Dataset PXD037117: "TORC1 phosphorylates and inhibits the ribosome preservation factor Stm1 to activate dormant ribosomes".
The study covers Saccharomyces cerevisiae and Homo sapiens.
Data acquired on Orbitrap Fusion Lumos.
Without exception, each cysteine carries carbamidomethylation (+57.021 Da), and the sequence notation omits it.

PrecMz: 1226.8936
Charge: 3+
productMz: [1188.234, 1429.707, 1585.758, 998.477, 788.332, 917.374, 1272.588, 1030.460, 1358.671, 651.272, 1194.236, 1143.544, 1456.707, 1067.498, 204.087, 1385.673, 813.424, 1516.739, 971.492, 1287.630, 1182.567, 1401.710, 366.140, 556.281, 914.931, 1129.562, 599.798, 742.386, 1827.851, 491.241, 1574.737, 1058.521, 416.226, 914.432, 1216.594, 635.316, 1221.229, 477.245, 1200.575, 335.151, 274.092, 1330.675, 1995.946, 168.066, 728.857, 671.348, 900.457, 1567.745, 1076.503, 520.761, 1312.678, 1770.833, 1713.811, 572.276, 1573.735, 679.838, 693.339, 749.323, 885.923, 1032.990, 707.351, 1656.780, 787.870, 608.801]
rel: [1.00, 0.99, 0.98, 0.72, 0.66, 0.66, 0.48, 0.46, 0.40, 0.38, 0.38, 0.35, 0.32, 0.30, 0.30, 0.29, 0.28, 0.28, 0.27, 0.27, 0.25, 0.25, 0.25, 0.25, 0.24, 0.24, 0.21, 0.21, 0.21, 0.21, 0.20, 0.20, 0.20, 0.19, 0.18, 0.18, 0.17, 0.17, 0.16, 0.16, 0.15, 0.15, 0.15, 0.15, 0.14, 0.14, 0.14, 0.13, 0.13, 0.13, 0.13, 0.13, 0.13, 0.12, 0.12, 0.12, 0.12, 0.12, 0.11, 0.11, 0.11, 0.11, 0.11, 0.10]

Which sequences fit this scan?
{"RSTAPSAAASASASAAASS[Phospho]PAGGGAEALELLEHCGVCR": "almost certain"}

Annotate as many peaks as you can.
335.151 -> y2+, 416.226 -> b4+, 477.245 -> b11-H2O++, 491.241 -> y4+, 520.761 -> b12-H2O++, 556.281 -> b13-H2O++, 572.276 -> y9++, 599.798 -> b14-H2O++, 608.801 -> b14++, 635.316 -> b15-H2O++, 651.272 -> y5+, 671.348 -> b7+, 679.838 -> b16++, 693.339 -> y11++, 728.857 -> y12++, 742.386 -> b8+, 788.332 -> y6+, 813.424 -> b9+, 885.923 -> y16++, 900.457 -> b10+, 914.432 -> y17++, 914.931 -> y17++ M+1, 917.374 -> y7+, 971.492 -> b11+, 998.477 -> y19++, 1030.460 -> y8+, 1032.990 -> y20-H3PO4++, 1058.521 -> b12+, 1076.503 -> y21-H3PO4++, 1129.562 -> b13+, 1143.544 -> y9+, 1194.236 -> prec-H3PO4+++, 1216.594 -> b14+, 1221.229 -> prec-NH3+++, 1272.588 -> y10+, 1287.630 -> b15+, 1330.675 -> a16+, 1358.671 -> b16+, 1385.673 -> y11+, 1401.710 -> a17+, 1429.707 -> b17+, 1456.707 -> y12+, 1516.739 -> b18+, 1567.745 -> y13-H2O+, 1585.758 -> y13+, 1656.780 -> y14+, 1713.811 -> y15+, 1770.833 -> y16+, 1827.851 -> y17+, 1995.946 -> y19+

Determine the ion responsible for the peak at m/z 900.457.
m/z 900.457 is due to b10+, that is, the first 10 residues (RSTAPSAAAS), charge 1+.

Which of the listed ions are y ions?
y2, y4, y5, y6, y7, y8, y9, y10, y11, y12, y13, y14, y15, y16, y17 and y19.